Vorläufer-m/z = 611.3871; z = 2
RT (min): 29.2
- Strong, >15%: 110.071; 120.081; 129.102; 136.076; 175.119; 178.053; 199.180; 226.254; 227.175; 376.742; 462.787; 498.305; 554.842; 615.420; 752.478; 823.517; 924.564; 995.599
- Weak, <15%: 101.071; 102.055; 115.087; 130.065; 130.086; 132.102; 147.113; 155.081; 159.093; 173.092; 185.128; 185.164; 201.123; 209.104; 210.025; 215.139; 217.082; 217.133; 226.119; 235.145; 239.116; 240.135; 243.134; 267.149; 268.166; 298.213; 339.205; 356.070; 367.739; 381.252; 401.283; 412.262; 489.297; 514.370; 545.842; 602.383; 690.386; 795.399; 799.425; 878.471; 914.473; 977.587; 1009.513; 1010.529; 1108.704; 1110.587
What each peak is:
* 110.071 = immonium H
* 155.081 = internal AT-H2O
* 173.092 = internal AT
* 175.119 = y1
* 185.128 = internal LA
* 199.180 = a2
* 209.104 = internal AH
* 215.139 = internal TL
* 227.175 = b2
* 239.116 = internal HT
* 298.213 = b3
* 367.739 = y6-H2O^2
* 376.742 = y6^2
* 381.252 = b4-H2O
* 401.283 = y3
* 412.262 = y7^2
* 462.787 = y8^2
* 489.297 = y9-H2O^2
* 498.305 = y9^2
* 514.370 = y4
* 545.842 = y10-H2O^2
* 554.842 = y10^2
* 602.383 = p-H2O^2
* 615.420 = y5
* 690.386 = b7-H2O
* 752.478 = y6
* 823.517 = y7
* 924.564 = y8
* 977.587 = y9-H2O
* 995.599 = y9
Likeliest peptide: LLATAHTLLLR, very strong, 99%
Modifications: none
Formula: C56H100N16O14
Theoretical neutral mass: 1220.7605 Da
Share of listed intensity explained: 69%
Measured neutral mass: 1220.760 Da

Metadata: Proteolytic enzyme: trypsin. Instrument of acquisition: Orbitrap Exploris 480.